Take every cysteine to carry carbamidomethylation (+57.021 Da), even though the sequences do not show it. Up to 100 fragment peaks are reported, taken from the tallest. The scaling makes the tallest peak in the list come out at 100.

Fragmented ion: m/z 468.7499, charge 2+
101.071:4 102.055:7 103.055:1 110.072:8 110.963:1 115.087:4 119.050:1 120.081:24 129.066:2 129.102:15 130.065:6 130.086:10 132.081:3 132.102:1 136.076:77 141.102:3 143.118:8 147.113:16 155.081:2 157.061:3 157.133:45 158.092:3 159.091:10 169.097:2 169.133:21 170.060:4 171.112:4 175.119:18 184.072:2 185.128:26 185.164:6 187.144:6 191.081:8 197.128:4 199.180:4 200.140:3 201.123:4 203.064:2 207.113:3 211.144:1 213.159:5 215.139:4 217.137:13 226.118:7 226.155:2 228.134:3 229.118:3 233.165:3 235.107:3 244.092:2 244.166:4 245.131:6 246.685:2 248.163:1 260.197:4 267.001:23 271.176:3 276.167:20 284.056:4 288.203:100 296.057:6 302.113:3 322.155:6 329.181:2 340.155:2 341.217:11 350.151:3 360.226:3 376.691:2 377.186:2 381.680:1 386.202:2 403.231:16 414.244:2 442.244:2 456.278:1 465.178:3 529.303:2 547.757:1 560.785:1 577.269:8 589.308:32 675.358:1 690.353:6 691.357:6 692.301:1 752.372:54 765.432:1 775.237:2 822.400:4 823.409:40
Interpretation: LAYWDIR
Probability: 99%
Next best: none found
Mods: none; Error: -1.3 ppm; Share of listed intensity explained: 57%; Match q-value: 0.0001; Measured neutral mass: 935.485 Da
Interpreted peaks: 136.08: immonium Y, 157.13: a2, 158.09: y1-NH3, 159.09: immonium W, 175.12: y1, 185.13: b2, 201.12: internal DI-CO, 207.11: internal AY-CO, 229.12: internal DI, 235.11: internal AY, 271.18: y2-NH3, 288.20: y2, 302.11: internal WD, 322.16: internal YW-CO, 350.15: internal YW, 376.69: y5 2+, 386.20: y3-NH3, 403.23: y3, 465.18: internal YWD, 589.31: y4, 752.37: y5, 823.41: y6

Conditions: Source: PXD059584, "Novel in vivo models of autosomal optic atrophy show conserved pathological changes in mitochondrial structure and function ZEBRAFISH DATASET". The sample originates from Danio rerio. Recorded for this sample: material: larval heads. Digestion was done with trypsin. The instrument was Q Exactive. Fragment m/z values are singly charged equivalents where a charge could be assigned, and as recorded otherwise.